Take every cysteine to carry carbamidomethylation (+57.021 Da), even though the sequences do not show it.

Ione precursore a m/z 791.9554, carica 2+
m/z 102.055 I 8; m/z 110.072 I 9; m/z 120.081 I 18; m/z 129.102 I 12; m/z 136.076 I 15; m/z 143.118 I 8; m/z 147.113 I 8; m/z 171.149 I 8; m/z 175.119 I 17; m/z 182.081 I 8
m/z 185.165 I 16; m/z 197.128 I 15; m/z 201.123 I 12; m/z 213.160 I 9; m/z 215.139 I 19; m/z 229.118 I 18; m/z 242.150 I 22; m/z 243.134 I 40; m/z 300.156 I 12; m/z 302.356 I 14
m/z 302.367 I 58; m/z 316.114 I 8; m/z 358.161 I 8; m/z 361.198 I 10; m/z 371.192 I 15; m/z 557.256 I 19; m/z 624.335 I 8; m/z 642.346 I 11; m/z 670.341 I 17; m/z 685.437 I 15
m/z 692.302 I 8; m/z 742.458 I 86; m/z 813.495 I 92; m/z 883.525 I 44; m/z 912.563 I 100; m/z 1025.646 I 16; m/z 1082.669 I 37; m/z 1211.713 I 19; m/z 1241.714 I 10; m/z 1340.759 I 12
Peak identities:
* 147.113 = y1
* 883.525 = y8
* 1241.714 = y12
* 243.134 = b2
* 129.102 = y1-H2O
* 215.139 = a2
* 102.055 = immonium E
Candidate: IEVSGTIPNLAIDLK 85%
Formula: C71H123N17O23
Theoretical neutral mass: 1581.8978 Da
Share of listed intensity explained: 16%
Bond coverage: 4 of 14
Order not shown by the fragments: I1-E2, S4-I7, P8-L14

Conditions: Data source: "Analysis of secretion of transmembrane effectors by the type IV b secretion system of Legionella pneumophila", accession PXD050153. Biological source: Legionella pneumophila. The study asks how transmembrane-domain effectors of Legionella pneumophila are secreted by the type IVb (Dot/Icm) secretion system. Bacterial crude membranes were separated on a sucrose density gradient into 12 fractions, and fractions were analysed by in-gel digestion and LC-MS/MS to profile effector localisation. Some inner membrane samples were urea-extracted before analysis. The protease used was trypsin. The spectra come from Q Exactive, and fragmentation was by HCD.